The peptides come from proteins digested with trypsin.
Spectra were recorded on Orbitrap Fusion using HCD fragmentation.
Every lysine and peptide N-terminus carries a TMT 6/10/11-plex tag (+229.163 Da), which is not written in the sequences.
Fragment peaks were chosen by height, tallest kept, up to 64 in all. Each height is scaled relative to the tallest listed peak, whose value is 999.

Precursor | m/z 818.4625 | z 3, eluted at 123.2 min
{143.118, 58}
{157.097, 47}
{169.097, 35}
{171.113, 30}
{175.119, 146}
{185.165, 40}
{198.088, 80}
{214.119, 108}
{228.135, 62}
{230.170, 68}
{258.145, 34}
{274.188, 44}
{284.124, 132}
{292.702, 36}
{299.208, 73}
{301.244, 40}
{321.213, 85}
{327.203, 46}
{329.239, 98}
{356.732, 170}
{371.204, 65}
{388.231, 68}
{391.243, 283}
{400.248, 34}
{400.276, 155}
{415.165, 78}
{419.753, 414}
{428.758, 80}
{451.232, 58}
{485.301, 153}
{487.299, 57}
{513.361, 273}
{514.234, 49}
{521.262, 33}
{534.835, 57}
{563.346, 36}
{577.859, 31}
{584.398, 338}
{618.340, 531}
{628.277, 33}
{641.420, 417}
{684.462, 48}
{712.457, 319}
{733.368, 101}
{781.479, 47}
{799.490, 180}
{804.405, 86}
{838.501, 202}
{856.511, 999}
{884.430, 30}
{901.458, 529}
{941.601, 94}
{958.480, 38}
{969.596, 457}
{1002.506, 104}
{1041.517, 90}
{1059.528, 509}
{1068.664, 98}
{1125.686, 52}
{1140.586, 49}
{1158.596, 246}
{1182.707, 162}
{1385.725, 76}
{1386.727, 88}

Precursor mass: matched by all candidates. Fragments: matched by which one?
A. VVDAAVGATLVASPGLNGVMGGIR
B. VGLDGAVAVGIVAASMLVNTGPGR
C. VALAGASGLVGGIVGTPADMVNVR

C: VALAGASGLVGGIVGTPADMVNVR. Matches among the b and y ions: 2 for A, 2 for B and 25 for C.

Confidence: near certain, 99%
Fragment ions:
| m/z | ion |
|---|---|
| 143.118 | internal GL-CO |
| 157.097 | internal VG |
| 169.097 | internal PA |
| 171.113 | internal GL |
| 175.119 | y1 |
| 214.119 | internal VN |
| 228.135 | internal GGI |
| 230.170 | cleaved tag |
| 258.145 | internal SGL |
| 274.188 | y2 |
| 284.124 | internal PAD |
| 301.244 | a1 |
| 327.203 | internal GLVG |
| 329.239 | b1 |
| 371.204 | y3-NH3 |
| 388.231 | y3 |
| 400.276 | b2 |
| 415.165 | internal PADM |
| 451.232 | y8²⁺ |
| 487.299 | y4 |
| 513.361 | b3 |
| 514.234 | internal PADMV |
| 521.262 | y10-H2O²⁺ |
| 584.398 | b4 |
| 618.340 | y5 |
| 628.277 | internal PADMVN |
| 641.420 | b5 |
| 684.462 | a6 |
| 712.457 | b6 |
| 733.368 | y6 |
| 781.479 | b7-H2O |
| 799.490 | b7 |
| 804.405 | y7 |
| 838.501 | b8-H2O |
| 856.511 | b8 |
| 884.430 | y8-NH3 |
| 901.458 | y8 |
| 941.601 | a9 |
| 969.596 | b9 |
| 1002.506 | y9 |
| 1041.517 | y10-H2O |
| 1059.528 | y10 |
| 1068.664 | b10 |
| 1125.686 | b11 |
| 1140.586 | y11-H2O |
| 1158.596 | y11 |
| 1182.707 | b12 |
| 1385.725 | y14 |
| 1386.727 | y14+i |